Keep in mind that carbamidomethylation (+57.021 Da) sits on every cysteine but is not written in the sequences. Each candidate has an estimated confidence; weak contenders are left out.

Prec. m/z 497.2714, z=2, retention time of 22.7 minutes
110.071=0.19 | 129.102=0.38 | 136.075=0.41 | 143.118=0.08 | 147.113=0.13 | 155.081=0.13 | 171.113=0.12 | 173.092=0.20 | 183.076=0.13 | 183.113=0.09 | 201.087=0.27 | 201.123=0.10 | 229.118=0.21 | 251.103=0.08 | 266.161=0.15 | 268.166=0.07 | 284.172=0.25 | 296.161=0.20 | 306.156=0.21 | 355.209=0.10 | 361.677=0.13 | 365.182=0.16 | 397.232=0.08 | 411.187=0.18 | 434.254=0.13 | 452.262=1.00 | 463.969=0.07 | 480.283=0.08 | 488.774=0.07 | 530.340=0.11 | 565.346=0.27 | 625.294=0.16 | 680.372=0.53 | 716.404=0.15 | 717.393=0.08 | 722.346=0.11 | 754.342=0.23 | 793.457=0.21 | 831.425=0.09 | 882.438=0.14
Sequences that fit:
1. EALDIPAHK: 99%
Modifications: none
Formula: C44H72N12O14
Calculated mass: 992.5291 Da
Precursor error: -0.9 ppm
Cleavages seen: 7 of 8
Protein: PKD domain containing protein (Fjoh_0604, A5FMD4)
Organism: Flavobacterium johnsoniae
Residues the ladder does not order: E1-A2
Peak assignments:
- 110.07: imm H
- 129.10: y(1)-H2O
- 147.11: y(1)
- 173.09: a(2)
- 183.08: b(2)-H2O
- 201.09: b(2)
- 201.12: int LD-CO
- 229.12: int LD
- 266.16: y(2)-H2O
- 284.17: y(2)
- 296.16: b(3)-H2O
- 306.16: int PAH
- 355.21: y(3)
- 397.23: y(7)^2
- 411.19: b(4)-H2O
- 434.25: y(4)-H2O
- 452.26: y(4)
- 565.35: y(5)
- 680.37: y(6)
- 793.46: y(7)

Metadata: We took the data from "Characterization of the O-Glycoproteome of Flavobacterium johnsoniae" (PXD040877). The origin of the sample is Flavobacterium johnsoniae UW101. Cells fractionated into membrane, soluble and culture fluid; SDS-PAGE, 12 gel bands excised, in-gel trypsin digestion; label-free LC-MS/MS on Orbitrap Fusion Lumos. Sample details: strain: UW101; extract: SDS-PAGE gel bands, trypsin digest. The sample was digested using trypsin. The peptides were measured on Orbitrap Fusion Lumos.